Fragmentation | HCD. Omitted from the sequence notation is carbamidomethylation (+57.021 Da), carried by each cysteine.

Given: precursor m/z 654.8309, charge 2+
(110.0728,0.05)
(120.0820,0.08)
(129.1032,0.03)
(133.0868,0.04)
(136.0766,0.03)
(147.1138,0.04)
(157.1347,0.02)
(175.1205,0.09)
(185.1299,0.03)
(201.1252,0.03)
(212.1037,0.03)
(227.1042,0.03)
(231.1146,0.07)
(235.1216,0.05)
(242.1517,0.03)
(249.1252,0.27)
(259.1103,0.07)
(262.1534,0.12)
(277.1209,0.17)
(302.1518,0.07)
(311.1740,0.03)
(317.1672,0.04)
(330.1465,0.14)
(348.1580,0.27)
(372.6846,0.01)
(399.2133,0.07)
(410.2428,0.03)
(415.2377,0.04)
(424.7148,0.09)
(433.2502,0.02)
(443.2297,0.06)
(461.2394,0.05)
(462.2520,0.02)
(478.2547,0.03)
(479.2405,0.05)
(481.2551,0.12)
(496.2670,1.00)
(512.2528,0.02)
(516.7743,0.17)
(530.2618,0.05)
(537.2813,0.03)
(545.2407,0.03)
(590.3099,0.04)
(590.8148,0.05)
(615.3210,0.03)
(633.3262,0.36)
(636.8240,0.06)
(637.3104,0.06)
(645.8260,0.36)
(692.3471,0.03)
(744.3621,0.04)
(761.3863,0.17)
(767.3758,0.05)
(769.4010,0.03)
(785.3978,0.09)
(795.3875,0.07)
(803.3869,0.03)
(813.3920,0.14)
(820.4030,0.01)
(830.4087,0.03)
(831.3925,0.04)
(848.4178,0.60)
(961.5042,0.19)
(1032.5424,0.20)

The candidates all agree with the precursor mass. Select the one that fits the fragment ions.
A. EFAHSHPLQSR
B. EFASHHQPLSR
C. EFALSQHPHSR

Answer: C (EFALSQHPHSR). Ion types: b and y; matched: 9 for A, 9 for B and 18 for C.

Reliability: 99%
Interpreted peaks: 175.12 y1; 262.15 y2; 399.21 y3; 496.27 y4; 633.33 y5; 317.17 y5++; 761.39 y6; 848.42 y7; 424.71 y7++; 961.50 y8; 481.26 y8++; 1032.54 y9; 516.77 y9++; 590.31 y10++; 277.12 b2; 348.16 b3; 461.24 b4; 813.39 b7; 478.25 y4-H2O; 479.24 y4-NH3; 615.32 y5-H2O; 744.36 y6-NH3; 372.68 y6-NH3++; 830.41 y7-H2O; 831.39 y7-NH3; 259.11 b2-H2O; 330.15 b3-H2O; 443.23 b4-H2O; 530.26 b5-H2O; 795.39 b7-H2O; 249.13 a2; 433.25 a4; 785.40 a7; 645.83 precursor-H2O++; 157.13 int AL-CO; 185.13 int AL; 201.13 int LS; 235.12 int HP; 110.07 immonium H; 120.08 immonium F; 590.81 y10++ 13C